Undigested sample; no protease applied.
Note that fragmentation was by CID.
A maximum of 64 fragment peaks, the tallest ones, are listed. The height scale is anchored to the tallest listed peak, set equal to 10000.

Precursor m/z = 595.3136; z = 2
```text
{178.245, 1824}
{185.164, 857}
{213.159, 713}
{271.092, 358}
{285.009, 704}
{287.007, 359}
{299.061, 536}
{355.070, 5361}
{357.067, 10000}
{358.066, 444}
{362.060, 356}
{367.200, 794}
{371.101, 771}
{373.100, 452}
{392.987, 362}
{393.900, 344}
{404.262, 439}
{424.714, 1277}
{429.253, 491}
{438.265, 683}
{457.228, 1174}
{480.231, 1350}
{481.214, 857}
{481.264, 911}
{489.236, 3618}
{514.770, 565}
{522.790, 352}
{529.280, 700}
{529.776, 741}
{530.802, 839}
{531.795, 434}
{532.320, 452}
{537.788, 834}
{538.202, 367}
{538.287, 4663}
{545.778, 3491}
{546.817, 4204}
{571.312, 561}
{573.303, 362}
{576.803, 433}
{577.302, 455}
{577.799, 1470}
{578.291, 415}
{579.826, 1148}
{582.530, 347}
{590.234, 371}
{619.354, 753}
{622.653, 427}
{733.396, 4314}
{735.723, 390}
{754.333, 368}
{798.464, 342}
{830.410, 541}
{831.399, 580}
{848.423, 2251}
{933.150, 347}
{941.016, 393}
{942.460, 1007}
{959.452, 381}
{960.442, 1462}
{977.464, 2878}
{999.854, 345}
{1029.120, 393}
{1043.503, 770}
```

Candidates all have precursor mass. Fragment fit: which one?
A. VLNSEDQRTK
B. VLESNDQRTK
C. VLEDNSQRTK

C, peptide VLEDNSQRTK. Match counts for b and y ions: 8 for A, 10 for B and 14 for C.

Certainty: 0.99
Peak annotations: 185.164 [a2], 213.159 [b2], 367.200 [y6++], 404.262 [y3], 424.714 [y7++], 457.228 [b4], 480.231 [y8-H2O++], 489.236 [y8++], 532.320 [y4], 545.778 [y9++], 619.354 [y5], 733.396 [y6], 830.410 [y7-H2O], 831.399 [y7-NH3], 848.423 [y7], 942.460 [b8], 959.452 [y8-H2O], 960.442 [y8-NH3], 977.464 [y8], 1043.503 [b9]